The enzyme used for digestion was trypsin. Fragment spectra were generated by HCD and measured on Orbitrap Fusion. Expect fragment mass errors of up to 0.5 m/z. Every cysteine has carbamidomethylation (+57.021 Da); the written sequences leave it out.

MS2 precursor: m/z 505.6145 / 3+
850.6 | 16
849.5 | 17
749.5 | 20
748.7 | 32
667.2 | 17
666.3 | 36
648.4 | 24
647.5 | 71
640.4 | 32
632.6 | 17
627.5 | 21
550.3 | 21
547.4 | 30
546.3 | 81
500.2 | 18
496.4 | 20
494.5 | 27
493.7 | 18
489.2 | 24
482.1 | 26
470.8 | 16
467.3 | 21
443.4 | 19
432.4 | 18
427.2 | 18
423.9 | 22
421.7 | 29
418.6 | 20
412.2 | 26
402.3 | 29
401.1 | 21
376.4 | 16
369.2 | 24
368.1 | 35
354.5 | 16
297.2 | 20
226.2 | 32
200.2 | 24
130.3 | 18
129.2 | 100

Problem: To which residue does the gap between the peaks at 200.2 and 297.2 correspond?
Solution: The gap amounts to 97.0; the matching residue is proline (P) at residue mass 97.1.

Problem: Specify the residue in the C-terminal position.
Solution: It is asparagine (N).

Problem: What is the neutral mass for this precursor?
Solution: Evaluating 3 × (m/z − 1.00728) gives 1513.822 Da.

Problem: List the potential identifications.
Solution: AKPQAAVTTTGSLRN (almost certain, 99%)

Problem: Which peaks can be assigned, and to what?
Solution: 200.2 [b(2)], 297.2 [b(3)], 402.3 [y(3)], 482.1 [y(14)+++], 489.2 [y(4)], 496.4 [b(5)], 546.3 [y(5)], 547.4 [y(5) isotope], 550.3 [b(6)-NH3], 647.5 [y(6)], 648.4 [y(6) isotope], 666.3 [b(7)], 667.2 [b(7) isotope], 748.7 [y(7)], 849.5 [y(8)]

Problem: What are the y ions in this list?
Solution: y3, y4, y5, y6, y7, y8 and y14.

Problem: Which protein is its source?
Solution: L,D-TPase catalytic domain-containing protein (TK0001_0471, A0A2N9AIC9), residues 452 to 466 (other genes whose proteins hold it: 2).

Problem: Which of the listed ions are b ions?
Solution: b2, b3, b5 and b7.